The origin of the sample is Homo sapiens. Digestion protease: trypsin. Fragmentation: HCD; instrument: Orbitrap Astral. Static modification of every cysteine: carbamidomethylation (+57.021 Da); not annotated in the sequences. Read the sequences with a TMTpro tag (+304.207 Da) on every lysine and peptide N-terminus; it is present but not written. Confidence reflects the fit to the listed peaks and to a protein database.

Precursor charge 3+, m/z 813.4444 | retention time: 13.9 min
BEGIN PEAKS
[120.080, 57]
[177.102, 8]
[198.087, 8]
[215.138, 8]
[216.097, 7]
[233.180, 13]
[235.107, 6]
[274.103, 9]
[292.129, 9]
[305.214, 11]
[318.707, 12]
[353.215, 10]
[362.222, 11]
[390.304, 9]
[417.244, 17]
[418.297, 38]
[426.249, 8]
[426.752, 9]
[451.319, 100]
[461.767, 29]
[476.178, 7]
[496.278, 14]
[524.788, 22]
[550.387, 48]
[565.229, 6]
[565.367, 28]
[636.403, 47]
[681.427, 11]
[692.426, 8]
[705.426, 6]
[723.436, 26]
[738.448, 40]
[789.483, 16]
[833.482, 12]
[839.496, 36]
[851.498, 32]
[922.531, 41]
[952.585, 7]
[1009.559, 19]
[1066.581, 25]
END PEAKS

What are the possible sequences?
IFASQASGFSDALTGMVK
Posterior probability: 99%

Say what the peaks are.
451.319 [y1], 550.387 [y2], 681.427 [y3], 738.448 [y4], 839.496 [y5], 952.585 [y6], 418.297 [b1], 565.367 [b2], 636.403 [b3], 723.436 [b4], 851.498 [b5], 922.531 [b6], 1009.559 [b7], 1066.581 [b8], 705.426 [b4-18], 833.482 [b5-18], 390.304 [a1], 198.087 [internal SQ-18], 215.138 [internal LT], 216.097 [internal SQ], 235.107 [internal FS], 274.103 [internal SDA], 292.129 [internal SGF], 120.080 [Imm-F], 305.214 [tag ion]

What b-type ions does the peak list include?
b1, b2, b3, b4, b5, b6, b7 and b8.

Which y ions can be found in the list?
y1, y2, y3, y4, y5 and y6.